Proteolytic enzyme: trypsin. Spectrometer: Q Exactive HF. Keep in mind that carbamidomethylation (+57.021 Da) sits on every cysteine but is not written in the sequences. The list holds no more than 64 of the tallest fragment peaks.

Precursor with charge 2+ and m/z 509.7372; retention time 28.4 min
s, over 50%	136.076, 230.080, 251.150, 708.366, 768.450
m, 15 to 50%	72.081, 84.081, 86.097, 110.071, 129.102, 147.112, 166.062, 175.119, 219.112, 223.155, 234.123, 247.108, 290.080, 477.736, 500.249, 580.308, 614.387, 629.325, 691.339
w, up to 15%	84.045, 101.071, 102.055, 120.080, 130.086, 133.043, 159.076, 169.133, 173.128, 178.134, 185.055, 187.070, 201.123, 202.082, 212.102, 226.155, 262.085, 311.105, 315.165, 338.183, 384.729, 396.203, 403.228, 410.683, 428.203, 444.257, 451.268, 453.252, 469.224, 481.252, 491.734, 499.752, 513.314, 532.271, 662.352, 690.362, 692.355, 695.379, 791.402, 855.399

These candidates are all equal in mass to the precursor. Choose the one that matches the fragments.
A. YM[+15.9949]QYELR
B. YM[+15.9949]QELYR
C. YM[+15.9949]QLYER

Answer: B
Matching the b and y ions to the spectrum gives 6 for A, 8 for B and 6 for C.

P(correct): 0.99
Peak annotations: 84.05 E-18 immonium, 86.10 L/I immonium, 101.07 Q immonium, 102.06 E immonium, 136.08 Y immonium, 175.12 y1, 247.11 b2-64, 311.11 b2, 338.18 y2, 396.20 y6-64(2+), 428.20 y6(2+), 451.27 y3, 477.74 precursor-64(2+), 580.31 y4, 690.36 y5-18, 691.34 y5-17, 708.37 y5, 791.40 y6-64, 855.40 y6